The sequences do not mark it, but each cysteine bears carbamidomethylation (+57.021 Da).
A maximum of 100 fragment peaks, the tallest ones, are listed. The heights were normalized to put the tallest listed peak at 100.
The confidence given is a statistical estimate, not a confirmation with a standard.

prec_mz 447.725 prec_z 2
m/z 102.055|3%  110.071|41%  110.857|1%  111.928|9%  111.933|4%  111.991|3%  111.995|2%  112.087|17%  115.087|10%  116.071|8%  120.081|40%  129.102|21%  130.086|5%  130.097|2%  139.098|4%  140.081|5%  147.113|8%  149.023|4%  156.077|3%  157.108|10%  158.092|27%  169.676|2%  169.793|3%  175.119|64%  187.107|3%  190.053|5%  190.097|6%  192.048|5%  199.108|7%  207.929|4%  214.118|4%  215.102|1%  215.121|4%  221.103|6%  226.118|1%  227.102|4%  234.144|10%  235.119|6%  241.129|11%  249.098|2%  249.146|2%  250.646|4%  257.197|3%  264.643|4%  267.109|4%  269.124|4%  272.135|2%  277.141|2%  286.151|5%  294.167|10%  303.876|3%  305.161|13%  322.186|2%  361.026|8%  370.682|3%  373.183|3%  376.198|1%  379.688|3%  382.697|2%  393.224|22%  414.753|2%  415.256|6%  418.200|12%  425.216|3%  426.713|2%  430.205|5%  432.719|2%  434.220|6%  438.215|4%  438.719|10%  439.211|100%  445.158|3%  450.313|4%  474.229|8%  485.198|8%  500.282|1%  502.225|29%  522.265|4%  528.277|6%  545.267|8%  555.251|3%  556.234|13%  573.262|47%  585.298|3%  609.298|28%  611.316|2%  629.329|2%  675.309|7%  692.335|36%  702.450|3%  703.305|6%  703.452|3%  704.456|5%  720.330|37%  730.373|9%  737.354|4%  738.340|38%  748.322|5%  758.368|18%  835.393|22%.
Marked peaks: 175.119 = y1 +R; 322.186 = y2 +F; 393.224 = y3 +A; 522.265 = y4 +E; 609.298 = y5 +S; 738.340 = y6 +E; 286.151 = b2 +RE; 373.183 = b3 +S; 502.225 = b4 +E; 573.262 = b5 +A; 720.330 = b6 +F; 157.108 = y1-H2O; 158.092 = y1-NH3; 305.161 = y2-NH3; 376.198 = y3-NH3; 269.124 = b2-NH3; 485.198 = b4-NH3; 555.251 = b5-H2O; 556.234 = b5-NH3; 703.305 = b6-NH3; 474.229 = a4; 545.267 = a5; 692.335 = a6; 438.719 = prec-H2O++; 439.211 = prec-NH3++; 102.055 = immonium E; 112.087 = immonium R-NH3; 120.081 = immonium F
Top candidate: RESEAFR (near certain)
Molecular formula: C37H59N13O13
Calculated monoisotopic mass: 893.4355 Da
Share of listed intensity explained: 59%
Cleavages seen: 6 of 6
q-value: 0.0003
Organism: Homo sapiens
Precursor neutral mass: 893.435 Da

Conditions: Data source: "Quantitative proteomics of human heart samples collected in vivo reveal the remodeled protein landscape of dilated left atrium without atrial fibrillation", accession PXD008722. The sample derives from Homo sapiens. Conditions of this sample: material: right atrium biopsy; clinical group: mitral valve regurgitation; fraction: 6. The proteins were cleaved with trypsin. The spectra come from Q Exactive, and fragmentation was by HCD.